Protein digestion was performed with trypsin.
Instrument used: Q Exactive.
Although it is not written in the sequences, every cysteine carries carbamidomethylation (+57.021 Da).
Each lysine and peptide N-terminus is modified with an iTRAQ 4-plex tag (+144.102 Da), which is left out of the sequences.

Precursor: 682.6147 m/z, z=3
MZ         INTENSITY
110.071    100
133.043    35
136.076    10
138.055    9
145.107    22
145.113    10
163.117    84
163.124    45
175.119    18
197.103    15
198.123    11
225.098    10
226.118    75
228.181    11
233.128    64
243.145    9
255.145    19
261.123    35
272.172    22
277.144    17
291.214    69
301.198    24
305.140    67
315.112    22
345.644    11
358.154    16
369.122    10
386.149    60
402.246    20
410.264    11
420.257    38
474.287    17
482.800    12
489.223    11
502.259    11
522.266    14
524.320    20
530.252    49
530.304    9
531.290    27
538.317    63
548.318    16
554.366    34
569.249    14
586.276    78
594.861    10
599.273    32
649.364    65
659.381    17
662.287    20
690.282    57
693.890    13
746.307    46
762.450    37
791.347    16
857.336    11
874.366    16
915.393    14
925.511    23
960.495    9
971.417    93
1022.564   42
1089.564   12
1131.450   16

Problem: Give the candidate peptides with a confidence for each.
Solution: CPQCPQCPQCPGCPR
Confidence: confident

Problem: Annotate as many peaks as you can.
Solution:
971.417 → y8
586.276 → y5
305.140 → b1
386.149 → int PQC
690.282 → b4
530.252 → b3
746.307 → y6
133.043 → immonium C(cam)
272.172 → y2
315.112 → int CPG
662.287 → a4
255.145 → y2-NH3
175.119 → y1
277.144 → a1
1131.450 → y9
874.366 → y7
569.249 → y5-NH3
915.393 → b6
489.223 → y4
502.259 → a3
857.336 → y7-NH3

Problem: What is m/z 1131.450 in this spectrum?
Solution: The ion observed at m/z 1131.450 is y9. It represents the last 9 residues (CPQCPGCPR), charge 1+.

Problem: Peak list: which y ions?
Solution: y1, y2, y4, y5, y6, y7, y8 and y9.

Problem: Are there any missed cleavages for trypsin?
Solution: It has none.

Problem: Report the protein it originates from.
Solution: CRS4C-6 (AY761185, Q5ERI8), residues 74 to 88.